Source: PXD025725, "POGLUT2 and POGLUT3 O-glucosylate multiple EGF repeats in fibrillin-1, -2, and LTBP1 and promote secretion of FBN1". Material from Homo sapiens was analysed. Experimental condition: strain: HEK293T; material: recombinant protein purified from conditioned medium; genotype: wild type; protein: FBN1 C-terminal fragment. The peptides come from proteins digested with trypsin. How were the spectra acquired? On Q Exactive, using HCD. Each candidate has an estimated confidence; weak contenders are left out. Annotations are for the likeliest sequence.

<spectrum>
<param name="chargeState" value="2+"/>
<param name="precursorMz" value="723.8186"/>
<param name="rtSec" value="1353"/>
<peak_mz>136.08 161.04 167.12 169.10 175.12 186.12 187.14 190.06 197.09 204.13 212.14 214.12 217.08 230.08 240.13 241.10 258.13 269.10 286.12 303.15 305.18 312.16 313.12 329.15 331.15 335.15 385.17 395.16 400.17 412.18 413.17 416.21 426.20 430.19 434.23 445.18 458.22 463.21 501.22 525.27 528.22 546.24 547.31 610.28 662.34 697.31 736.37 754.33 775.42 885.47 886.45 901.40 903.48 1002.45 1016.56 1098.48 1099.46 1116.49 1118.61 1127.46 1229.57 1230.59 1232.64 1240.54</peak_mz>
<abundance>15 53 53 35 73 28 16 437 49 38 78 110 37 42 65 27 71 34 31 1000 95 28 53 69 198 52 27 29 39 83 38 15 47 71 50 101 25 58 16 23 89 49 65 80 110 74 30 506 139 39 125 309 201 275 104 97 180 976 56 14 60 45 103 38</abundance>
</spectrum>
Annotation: 175.12 [y_1], 335.15 [y_2], 463.21 [y_3], 610.28 [y_4], 697.31 [y_5], 754.33 [y_6], 901.40 [y_7], 1002.45 [y_8], 1116.49 [y_9], 1229.57 [y_10], 331.15 [b_2], 445.18 [b_3], 546.24 [b_4], 1098.48 [y_9-H2O], 1099.46 [y_9-NH3], 528.22 [b_4-H2O], 190.06 [a_1], 303.15 [a_2]
Match: [Carbamidomethyl]-C[Carbamidomethyl]INTFGSFQC[Carbamidomethyl]R (confidence 70%) / anything else (confidence 30%)
Measured neutral mass: 1445.623 Da